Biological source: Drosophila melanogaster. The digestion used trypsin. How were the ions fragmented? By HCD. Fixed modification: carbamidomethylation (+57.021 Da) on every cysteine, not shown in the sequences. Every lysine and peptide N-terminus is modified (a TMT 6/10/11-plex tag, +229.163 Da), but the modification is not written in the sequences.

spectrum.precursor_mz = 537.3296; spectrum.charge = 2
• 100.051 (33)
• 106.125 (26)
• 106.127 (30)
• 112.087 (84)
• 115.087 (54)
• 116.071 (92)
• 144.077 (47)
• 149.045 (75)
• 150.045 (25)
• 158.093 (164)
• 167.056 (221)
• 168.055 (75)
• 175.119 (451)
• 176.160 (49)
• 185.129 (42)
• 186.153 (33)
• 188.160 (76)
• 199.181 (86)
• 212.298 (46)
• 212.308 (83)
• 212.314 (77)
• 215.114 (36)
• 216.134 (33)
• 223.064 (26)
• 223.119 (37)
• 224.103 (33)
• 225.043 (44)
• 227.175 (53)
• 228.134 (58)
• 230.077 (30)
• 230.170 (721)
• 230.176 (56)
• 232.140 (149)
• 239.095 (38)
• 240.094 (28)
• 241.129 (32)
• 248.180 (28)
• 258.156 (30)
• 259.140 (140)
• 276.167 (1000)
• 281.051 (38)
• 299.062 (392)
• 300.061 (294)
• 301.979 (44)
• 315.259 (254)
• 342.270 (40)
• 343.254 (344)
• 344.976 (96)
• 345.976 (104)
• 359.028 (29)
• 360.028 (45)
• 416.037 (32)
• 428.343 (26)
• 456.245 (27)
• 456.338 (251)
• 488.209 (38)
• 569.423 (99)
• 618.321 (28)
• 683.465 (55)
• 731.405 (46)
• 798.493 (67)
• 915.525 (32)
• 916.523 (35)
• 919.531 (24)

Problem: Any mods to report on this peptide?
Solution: No, nothing to report.

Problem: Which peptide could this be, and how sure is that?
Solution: ILLNDTR
Estimated confidence: 95%

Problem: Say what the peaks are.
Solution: 175.119 y(1) | 276.167 y(2) | 618.321 y(5) | 731.405 y(6) | 343.254 b(1) | 456.338 b(2) | 569.423 b(3) | 683.465 b(4) | 798.493 b(5) | 158.093 y(1)-NH3 | 258.156 y(2)-H2O | 259.140 y(2)-NH3 | 488.209 y(4)-NH3 | 315.259 a(1) | 428.343 a(2) | 199.181 int(LL-CO) | 227.175 int(LL) | 228.134 int(LN) | 230.077 int(ND) | 456.245 int(LLND) | 112.087 imm R-NH3 | 230.170 cleaved tag

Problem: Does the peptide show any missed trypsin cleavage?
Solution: None were missed.